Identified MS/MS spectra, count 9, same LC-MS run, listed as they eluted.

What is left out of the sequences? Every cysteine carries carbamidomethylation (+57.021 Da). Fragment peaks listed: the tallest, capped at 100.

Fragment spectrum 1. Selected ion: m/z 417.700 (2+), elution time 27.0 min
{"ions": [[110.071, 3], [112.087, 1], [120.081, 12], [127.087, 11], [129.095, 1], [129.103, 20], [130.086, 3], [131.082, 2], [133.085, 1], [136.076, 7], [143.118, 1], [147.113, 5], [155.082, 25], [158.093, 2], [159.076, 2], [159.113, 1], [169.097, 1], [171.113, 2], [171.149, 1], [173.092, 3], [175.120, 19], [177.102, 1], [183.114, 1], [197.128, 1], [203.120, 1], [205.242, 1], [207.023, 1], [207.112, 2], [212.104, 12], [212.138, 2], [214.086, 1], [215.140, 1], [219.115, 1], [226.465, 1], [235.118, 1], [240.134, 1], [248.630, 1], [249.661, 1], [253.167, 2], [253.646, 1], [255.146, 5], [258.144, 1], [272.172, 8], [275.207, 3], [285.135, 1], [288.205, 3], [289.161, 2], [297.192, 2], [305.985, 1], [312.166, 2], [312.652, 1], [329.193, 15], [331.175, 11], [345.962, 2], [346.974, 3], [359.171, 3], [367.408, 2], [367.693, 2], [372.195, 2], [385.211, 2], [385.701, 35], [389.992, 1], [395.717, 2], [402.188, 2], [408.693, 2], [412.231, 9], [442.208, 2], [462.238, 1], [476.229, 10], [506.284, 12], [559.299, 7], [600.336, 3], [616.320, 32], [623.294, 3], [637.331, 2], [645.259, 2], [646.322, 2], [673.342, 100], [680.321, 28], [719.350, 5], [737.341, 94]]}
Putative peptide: PGGFM[Oxidation]GPR, 99%
Peak identities:
* 112.087 = imm(R-NH3)
* 120.081 = imm(F)
* 127.087 = a2
* 155.082 = b2
* 158.093 = y1-NH3
* 175.120 = y1
* 212.104 = b3
* 255.146 = y2-NH3
* 272.172 = y2
* 312.166 = y3-NH3
* 329.193 = y3
* 331.175 = a4
* 359.171 = b4
* 385.701 = precursor-CH4SO^2+
* 408.693 = precursor-H2O^2+
* 412.231 = y4-CH4SO
* 442.208 = b5-CH4SO
* 476.229 = y4
* 559.299 = y5-CH4SO
* 616.320 = y6-CH4SO
* 623.294 = y5
* 673.342 = y7-CH4SO
* 680.321 = y6
* 737.341 = y7

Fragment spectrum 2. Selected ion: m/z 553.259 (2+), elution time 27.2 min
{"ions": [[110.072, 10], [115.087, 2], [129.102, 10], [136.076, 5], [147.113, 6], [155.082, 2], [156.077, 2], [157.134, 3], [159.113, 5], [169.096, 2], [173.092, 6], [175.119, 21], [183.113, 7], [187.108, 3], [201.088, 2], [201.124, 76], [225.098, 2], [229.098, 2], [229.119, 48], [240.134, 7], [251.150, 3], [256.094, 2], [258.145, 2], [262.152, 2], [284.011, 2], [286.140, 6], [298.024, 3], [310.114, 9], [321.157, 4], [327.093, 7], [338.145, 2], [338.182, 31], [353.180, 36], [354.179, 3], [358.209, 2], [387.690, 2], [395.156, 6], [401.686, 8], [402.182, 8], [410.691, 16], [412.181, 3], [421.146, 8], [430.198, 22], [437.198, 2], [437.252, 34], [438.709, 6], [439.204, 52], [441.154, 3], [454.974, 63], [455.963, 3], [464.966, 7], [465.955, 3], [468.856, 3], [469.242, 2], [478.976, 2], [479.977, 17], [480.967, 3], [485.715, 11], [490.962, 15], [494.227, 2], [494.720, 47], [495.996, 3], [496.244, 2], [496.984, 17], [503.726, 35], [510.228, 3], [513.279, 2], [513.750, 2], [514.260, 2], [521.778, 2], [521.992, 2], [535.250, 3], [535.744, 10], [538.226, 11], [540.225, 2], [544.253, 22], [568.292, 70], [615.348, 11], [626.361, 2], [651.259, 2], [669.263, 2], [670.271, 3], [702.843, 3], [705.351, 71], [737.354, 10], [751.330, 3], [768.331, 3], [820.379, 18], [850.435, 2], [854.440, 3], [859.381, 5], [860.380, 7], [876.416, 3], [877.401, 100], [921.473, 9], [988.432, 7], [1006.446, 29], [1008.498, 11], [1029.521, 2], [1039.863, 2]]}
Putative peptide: VEGN[Deamidated]HMVYR, 99%
Peak identities:
* 110.072 = imm(H)
* 136.076 = imm(Y)
* 175.119 = y1
* 201.124 = a2
* 229.119 = b2
* 258.145 = a3
* 286.140 = b3
* 310.114 = internal GN[Deamidated]H
* 321.157 = y2-NH3
* 338.182 = y2
* 353.180 = y5^2+
* 402.182 = y6-NH3^2+
* 410.691 = y6^2+
* 437.252 = y3
* 439.204 = y7^2+
* 441.154 = internal GN[Deamidated]HM
* 494.720 = y8-H2O^2+
* 503.726 = y8^2+
* 510.228 = a5
* 538.226 = b5
* 544.253 = precursor-H2O^2+
* 568.292 = y4
* 651.259 = b6-H2O
* 669.263 = b6
* 705.351 = y5
* 768.331 = b7
* 820.379 = y6
* 860.380 = y7-NH3
* 877.401 = y7
* 988.432 = y8-H2O
* 1006.446 = y8

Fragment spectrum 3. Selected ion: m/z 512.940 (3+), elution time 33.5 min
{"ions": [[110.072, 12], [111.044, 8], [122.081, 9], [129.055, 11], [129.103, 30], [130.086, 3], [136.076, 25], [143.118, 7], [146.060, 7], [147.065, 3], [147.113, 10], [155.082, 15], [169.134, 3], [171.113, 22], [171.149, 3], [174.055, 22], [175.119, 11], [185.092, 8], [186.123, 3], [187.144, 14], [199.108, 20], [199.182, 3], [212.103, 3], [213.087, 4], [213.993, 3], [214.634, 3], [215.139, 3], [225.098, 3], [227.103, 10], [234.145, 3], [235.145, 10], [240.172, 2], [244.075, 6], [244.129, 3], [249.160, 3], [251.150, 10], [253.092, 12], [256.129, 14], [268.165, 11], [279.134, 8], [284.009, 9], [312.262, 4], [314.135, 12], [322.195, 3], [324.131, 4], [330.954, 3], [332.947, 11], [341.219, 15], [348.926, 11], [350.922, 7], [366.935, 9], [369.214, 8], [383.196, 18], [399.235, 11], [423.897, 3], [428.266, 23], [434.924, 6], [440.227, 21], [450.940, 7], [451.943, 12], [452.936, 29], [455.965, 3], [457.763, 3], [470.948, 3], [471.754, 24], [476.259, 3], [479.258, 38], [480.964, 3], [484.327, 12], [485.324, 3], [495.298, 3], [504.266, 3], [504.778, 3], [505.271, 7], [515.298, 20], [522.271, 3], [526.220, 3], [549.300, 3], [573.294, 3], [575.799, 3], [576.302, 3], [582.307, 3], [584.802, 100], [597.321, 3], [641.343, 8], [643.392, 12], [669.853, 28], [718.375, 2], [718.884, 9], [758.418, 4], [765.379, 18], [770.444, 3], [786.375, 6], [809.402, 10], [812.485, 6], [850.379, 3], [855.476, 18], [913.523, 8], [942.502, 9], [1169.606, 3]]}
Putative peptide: TPGLPESPDKSPVGR, 99%
Peak identities:
* 171.113 = a2
* 175.119 = y1
* 199.108 = b2
* 214.634 = y4^2+
* 256.129 = b3
* 268.165 = internal PGL
* 314.135 = internal PES
* 322.195 = y6^2+
* 341.219 = a4
* 369.214 = b4
* 428.266 = y4
* 471.754 = y9^2+
* 479.258 = y14^3+
* 515.298 = y5
* 575.799 = y11-H2O^2+
* 576.302 = y11-H2O^2+ iso1
* 584.802 = y11^2+
* 641.343 = y12^2+
* 643.392 = y6
* 669.853 = y13^2+
* 718.375 = y14^2+
* 758.418 = y7
* 855.476 = y8
* 942.502 = y9

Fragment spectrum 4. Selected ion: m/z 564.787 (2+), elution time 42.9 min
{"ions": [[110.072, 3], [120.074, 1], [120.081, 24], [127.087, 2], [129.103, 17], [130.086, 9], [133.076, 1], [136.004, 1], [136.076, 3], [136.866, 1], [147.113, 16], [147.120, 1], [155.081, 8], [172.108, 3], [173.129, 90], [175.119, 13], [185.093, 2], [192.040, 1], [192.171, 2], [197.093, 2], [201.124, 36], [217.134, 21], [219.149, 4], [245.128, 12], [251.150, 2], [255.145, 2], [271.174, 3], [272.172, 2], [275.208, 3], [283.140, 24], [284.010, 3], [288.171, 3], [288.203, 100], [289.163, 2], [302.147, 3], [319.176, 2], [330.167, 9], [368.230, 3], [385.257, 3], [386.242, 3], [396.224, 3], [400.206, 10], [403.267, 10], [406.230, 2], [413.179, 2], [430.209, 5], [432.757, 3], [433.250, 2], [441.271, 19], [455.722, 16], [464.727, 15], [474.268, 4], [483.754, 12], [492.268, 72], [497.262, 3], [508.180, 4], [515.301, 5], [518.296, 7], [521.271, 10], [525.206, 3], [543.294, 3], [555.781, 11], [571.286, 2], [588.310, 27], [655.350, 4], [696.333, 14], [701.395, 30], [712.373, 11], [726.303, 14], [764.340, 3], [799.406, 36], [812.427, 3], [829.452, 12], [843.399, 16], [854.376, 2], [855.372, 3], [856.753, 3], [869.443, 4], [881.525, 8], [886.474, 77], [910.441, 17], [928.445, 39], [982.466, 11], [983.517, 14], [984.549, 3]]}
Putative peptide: SLESGHDQKK, 99%
Peak identities:
* 110.072 = imm(H)
* 129.103 = y1-H2O
* 130.086 = y1-NH3
* 147.113 = y1
* 173.129 = a2
* 201.124 = b2
* 275.208 = y2
* 319.176 = y5-H2O^2+
* 330.167 = b3
* 385.257 = y3-H2O
* 386.242 = y3-NH3
* 400.206 = y7^2+
* 403.267 = y3
* 455.722 = y8-H2O^2+
* 464.727 = y8^2+
* 518.296 = y4
* 521.271 = y9^2+
* 555.781 = precursor-H2O^2+
* 655.350 = y5
* 712.373 = y6
* 726.303 = b7
* 799.406 = y7
* 854.376 = b8
* 910.441 = y8-H2O
* 928.445 = y8
* 982.466 = b9

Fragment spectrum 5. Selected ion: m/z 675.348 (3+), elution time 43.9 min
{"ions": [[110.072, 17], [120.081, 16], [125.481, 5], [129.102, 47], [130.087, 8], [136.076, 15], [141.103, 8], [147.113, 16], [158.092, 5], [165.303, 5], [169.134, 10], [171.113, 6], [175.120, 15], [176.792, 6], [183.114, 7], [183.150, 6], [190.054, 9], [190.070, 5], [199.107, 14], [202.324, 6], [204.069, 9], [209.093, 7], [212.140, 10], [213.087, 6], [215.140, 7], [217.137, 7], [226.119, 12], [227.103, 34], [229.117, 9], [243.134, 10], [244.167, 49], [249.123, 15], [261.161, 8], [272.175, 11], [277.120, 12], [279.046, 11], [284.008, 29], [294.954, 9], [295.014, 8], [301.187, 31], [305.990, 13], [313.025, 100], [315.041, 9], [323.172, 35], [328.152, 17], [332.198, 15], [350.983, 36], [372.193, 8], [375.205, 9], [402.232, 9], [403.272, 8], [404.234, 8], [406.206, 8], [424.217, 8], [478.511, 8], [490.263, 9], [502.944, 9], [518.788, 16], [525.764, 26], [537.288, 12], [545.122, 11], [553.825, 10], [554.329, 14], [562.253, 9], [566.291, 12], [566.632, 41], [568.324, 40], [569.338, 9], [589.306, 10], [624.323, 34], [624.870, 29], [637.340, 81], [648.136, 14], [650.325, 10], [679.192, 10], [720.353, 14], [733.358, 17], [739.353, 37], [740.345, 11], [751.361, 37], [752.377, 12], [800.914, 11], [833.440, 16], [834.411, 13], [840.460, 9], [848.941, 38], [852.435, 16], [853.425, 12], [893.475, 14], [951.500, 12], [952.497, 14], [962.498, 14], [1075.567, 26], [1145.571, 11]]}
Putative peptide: PETPPQTPPQVLDSPHQR, 99%
Peak identities:
* 110.072 = imm(H)
* 158.092 = y1-NH3
* 175.120 = y1
* 199.107 = a2
* 209.093 = b2-H2O
* 227.103 = b2
* 323.172 = internal PPQ
* 328.152 = b3
* 424.217 = internal TPPQ
* 537.288 = y4
* 624.323 = y5
* 637.340 = y11^2+
* 650.325 = b6
* 733.358 = b7-H2O
* 739.353 = y6
* 751.361 = b7
* 834.411 = y7-H2O
* 848.941 = y15^2+
* 852.435 = y7
* 951.500 = y8
* 952.497 = y8 iso1

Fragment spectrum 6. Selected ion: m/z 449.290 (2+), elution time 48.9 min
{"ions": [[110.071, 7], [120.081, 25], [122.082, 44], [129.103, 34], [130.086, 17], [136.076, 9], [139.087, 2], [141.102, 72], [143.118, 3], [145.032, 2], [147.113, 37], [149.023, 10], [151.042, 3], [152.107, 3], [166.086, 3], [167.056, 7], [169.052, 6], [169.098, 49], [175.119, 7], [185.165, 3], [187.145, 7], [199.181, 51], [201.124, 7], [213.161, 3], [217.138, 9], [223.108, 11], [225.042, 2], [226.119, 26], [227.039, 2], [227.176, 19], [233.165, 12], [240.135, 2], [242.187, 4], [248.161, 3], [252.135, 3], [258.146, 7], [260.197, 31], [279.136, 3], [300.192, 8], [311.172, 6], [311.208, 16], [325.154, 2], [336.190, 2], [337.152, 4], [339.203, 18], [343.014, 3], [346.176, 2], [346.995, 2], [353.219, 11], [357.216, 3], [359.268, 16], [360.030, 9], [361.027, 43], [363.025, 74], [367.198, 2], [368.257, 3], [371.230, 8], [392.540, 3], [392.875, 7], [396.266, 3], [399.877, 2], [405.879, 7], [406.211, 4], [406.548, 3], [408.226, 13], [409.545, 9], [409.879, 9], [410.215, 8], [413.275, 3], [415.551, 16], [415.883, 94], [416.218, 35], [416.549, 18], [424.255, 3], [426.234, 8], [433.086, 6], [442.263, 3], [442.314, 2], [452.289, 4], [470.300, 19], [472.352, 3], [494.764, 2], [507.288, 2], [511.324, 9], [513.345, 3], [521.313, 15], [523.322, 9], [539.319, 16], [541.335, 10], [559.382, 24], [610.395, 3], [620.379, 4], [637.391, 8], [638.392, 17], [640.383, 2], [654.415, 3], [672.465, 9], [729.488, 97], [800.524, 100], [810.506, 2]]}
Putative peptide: PAGLSLVLK, 90%
Peak identities:
* 129.103 = y1-H2O
* 130.086 = y1-NH3
* 141.102 = a2
* 147.113 = y1
* 169.098 = b2
* 185.165 = internal LV-CO
* 201.124 = internal LS
* 213.161 = internal LV
* 226.119 = b3
* 240.135 = internal GLS-H2O
* 242.187 = y2-H2O
* 258.146 = internal GLS
* 260.197 = y2
* 300.192 = internal SLV
* 311.208 = a4
* 339.203 = b4
* 359.268 = y3
* 371.230 = internal GLSL
* 408.226 = b5-H2O
* 413.275 = internal LSLV
* 426.234 = b5
* 472.352 = y4
* 511.324 = a6
* 521.313 = b6-H2O
* 539.319 = b6
* 559.382 = y5
* 610.395 = a7
* 620.379 = b7-H2O
* 638.392 = b7
* 672.465 = y6
* 729.488 = y7
* 800.524 = y8

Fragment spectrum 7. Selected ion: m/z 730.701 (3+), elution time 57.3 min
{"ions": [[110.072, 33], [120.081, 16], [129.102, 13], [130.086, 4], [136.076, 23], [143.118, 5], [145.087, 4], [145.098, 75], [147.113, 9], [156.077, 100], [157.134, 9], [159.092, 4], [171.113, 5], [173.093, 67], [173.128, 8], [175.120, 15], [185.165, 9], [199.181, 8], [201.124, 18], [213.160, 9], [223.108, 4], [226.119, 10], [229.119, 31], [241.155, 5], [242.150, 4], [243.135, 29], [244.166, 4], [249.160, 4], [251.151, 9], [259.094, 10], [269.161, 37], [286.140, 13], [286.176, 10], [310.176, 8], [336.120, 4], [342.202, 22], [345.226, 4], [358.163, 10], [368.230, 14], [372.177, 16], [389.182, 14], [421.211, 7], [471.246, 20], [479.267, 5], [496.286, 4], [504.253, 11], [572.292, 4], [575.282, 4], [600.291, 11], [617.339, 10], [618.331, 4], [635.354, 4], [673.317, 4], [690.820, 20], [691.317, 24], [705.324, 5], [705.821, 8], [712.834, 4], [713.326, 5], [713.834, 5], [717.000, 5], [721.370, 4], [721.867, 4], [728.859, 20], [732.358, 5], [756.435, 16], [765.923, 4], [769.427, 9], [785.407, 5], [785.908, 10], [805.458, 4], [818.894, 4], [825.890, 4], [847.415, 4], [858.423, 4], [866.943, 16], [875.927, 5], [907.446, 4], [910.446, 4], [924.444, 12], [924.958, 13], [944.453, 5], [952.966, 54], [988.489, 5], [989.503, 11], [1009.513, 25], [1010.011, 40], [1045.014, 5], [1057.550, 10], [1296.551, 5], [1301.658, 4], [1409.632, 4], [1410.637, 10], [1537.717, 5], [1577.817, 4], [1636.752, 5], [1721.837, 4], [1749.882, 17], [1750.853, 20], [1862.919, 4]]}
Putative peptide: TAIGDYLGERDEFNIQVLH, 98%
Peak identities:
* 110.072 = imm(H)
* 120.081 = imm(F)
* 136.076 = imm(Y)
* 143.118 = internal IG-CO
* 145.098 = a2
* 156.077 = y1
* 171.113 = internal IG
* 173.093 = b2
* 185.165 = internal VL-CO
* 213.160 = internal VL
* 242.150 = internal IQ
* 251.151 = y2-H2O
* 269.161 = y2
* 286.140 = internal IGD
* 286.176 = b3
* 336.120 = internal GDY
* 368.230 = y3
* 479.267 = y4-NH3
* 496.286 = y4
* 728.859 = y12^2+
* 785.407 = y13^2+
* 858.423 = y14-NH3^2+
* 866.943 = y14^2+
* 924.444 = y15^2+
* 944.453 = y16-NH3^2+
* 952.966 = y16^2+
* 1009.513 = y17^2+
* 1010.011 = y17^2+ iso1
* 1045.014 = y18^2+

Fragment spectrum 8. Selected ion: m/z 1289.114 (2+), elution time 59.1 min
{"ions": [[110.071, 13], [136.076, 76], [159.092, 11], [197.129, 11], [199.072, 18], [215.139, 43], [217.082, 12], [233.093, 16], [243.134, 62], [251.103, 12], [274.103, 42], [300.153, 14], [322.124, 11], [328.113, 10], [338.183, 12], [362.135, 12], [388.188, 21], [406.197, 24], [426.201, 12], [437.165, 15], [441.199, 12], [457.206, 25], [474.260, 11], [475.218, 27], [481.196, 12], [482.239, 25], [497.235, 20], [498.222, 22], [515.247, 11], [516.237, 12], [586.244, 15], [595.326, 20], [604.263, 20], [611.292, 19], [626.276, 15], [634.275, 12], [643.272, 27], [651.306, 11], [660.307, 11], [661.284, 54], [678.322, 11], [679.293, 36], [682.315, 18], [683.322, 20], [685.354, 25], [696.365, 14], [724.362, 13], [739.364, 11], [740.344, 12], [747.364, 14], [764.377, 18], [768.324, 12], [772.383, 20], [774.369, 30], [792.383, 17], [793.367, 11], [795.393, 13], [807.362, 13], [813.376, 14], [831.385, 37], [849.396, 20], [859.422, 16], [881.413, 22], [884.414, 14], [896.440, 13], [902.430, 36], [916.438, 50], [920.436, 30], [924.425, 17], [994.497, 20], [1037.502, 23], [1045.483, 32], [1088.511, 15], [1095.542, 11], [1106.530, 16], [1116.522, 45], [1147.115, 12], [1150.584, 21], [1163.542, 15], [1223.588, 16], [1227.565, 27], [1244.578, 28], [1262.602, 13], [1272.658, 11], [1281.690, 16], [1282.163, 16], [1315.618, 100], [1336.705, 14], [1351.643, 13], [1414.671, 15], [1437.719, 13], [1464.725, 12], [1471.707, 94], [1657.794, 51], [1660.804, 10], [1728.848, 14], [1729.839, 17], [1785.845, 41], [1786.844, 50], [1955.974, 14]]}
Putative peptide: ELYSEGLGAWGVAQAEGSSHILTSD, 99%
Peak identities:
* 110.071 = imm(H)
* 136.076 = imm(Y)
* 159.092 = imm(W)
* 199.072 = internal SE-H2O
* 215.139 = a2
* 217.082 = internal SE
* 233.093 = internal YS-H2O
* 243.134 = b2
* 251.103 = internal YS
* 274.103 = internal SEG
* 322.124 = y3
* 338.183 = internal SHI
* 388.188 = b3-H2O
* 406.197 = b3
* 437.165 = internal YSEG
* 475.218 = b4-H2O
* 604.263 = b5-H2O
* 661.284 = b6-H2O
* 679.293 = b6
* 685.354 = y6
* 772.383 = y7
* 774.369 = b7-H2O
* 792.383 = b7
* 831.385 = b8-H2O
* 849.396 = b8
* 859.422 = y8
* 884.414 = y18-H2O^2+
* 902.430 = b9-H2O
* 916.438 = y9
* 920.436 = b9
* 1045.483 = y10
* 1088.511 = b10-H2O
* 1106.530 = b10
* 1116.522 = y11
* 1163.542 = b11
* 1227.565 = y12-NH3
* 1244.578 = y12
* 1262.602 = b12
* 1315.618 = y13
* 1414.671 = y14
* 1471.707 = y15
* 1657.794 = y16
* 1728.848 = y17
* 1729.839 = y17 iso1
* 1785.845 = y18
* 1786.844 = y18 iso1
* 1955.974 = y20

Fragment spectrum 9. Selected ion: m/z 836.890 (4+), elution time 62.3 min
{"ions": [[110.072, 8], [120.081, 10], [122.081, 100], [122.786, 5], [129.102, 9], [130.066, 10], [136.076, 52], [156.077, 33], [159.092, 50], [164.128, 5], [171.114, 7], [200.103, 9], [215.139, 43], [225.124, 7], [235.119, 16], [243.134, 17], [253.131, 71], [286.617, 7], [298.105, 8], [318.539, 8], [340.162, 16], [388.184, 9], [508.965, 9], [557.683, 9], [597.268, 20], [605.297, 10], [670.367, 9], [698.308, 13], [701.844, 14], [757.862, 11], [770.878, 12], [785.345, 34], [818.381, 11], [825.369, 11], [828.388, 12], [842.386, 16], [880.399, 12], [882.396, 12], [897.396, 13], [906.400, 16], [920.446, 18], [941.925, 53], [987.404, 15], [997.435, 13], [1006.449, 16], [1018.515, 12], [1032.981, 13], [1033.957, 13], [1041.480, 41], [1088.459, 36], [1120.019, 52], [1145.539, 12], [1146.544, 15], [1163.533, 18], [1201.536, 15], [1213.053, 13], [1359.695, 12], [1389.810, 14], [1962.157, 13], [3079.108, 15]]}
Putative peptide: ELYSEGLGAWGVAQ[Deamidated]AEGSSHILTSDSTEQSPH, 95%
Peak identities:
* 110.072 = imm(H)
* 136.076 = imm(Y)
* 156.077 = y1
* 159.092 = imm(W)
* 171.114 = internal GL
* 215.139 = a2
* 225.124 = b2-H2O
* 235.119 = y2-H2O
* 243.134 = b2
* 253.131 = y2
* 340.162 = y3
* 388.184 = b3-H2O
* 597.268 = y5
* 698.308 = y6
* 785.345 = y7
* 897.396 = y17-H2O^2+
* 906.400 = y17^2+
* 920.446 = b9
* 941.925 = y18^2+
* 987.404 = y9
* 997.435 = y19-H2O^2+
* 1006.449 = y19^2+
* 1088.459 = y10
* 1120.019 = y22^2+
* 1145.539 = b11-H2O
* 1146.544 = b11-H2O iso1
* 1163.533 = b11
* 1201.536 = y11
* 1213.053 = y23^2+

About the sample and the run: organism=Homo sapiens. Fragmentation = HCD.